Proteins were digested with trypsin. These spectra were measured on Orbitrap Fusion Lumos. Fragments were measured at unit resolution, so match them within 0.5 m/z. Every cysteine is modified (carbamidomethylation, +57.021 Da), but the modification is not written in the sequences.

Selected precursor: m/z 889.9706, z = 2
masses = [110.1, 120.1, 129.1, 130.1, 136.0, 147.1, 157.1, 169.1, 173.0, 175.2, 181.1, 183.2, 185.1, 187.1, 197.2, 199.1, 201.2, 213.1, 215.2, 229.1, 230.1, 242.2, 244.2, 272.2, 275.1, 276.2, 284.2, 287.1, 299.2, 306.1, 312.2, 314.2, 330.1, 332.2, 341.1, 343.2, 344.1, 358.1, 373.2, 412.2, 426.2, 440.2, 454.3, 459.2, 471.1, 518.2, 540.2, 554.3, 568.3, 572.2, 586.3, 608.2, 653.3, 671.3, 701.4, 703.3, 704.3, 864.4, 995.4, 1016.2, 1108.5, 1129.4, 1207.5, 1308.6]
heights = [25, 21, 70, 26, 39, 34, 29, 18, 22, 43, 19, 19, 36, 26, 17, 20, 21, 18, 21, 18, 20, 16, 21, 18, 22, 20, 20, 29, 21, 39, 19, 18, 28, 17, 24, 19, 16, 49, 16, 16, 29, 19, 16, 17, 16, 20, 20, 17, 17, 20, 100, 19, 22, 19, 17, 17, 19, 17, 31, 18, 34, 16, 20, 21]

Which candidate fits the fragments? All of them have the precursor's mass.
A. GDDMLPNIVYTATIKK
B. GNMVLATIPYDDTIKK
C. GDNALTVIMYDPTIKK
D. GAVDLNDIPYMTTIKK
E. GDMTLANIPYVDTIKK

C, GDNALTVIMYDPTIKK. Matches (b and y ions) = 3 for A, 3 for B, 15 for C, 4 for D and 5 for E.

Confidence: 99%
Ion assignments:
586.3,y5
129.1,y1-H2O
358.1,b4
136.0,imm(Y)
1108.5,y9
147.1,y1
995.4,y8
287.1,b3
330.1,a4
341.1,b4-NH3
653.3,b7-H2O
275.1,y2
173.0,b2
1308.6,y11
1207.5,y10
572.2,b6
671.3,b7
554.3,b6-H2O
568.3,y5-H2O
701.4,y6
864.4,y7
471.1,b5
454.3,b5-NH3